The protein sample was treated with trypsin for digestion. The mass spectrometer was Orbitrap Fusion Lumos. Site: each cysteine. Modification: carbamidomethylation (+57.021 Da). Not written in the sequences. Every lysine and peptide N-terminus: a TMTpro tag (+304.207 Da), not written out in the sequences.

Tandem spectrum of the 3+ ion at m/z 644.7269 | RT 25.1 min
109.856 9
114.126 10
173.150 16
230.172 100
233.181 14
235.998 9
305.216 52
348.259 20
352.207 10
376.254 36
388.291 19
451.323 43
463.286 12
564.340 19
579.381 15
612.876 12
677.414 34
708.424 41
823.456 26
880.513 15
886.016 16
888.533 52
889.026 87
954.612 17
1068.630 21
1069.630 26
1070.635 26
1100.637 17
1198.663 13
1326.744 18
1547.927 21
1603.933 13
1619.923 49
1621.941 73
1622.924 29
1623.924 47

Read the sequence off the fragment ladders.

The precursor at m/z 644.7269 with charge 3+ has a neutral mass of 1931.159 Da.

y ladder from the C-terminus, baseline water + proton = 19.018:
y1 451.323: +432.305 = K(+304.21)
y2 579.381: +128.058 = Q
y3 708.424: +129.043 = E
y4 823.456: +115.032 = D
Spacing between the final y ion and MH+: 1108.71 = a gap of unknown composition

b ions in order from the N-terminus, measured from a proton (1.007):
b1 376.254: +375.247 = A with the terminal +304.21
b2 463.286: +87.032 = S
b3 564.340: +101.054 = T
b4 677.414: +113.074 = L/I

Joining the ladders at b 677.414 and y 823.456: 432.30 = K(+304.21)

Matched to ASTLKDEQK, 1931.151 Da calc. The masses do not tell L from I, so that choice is not read from the ladders.

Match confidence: confident
What each peak is: 305.22: tag ion; 451.32: y1; 708.42: y3; 376.25: b1; 677.41: b4; 823.46: y4; 348.26: a1; 564.34: b3; 579.38: y2; 612.88: b6 2+; 463.29: b2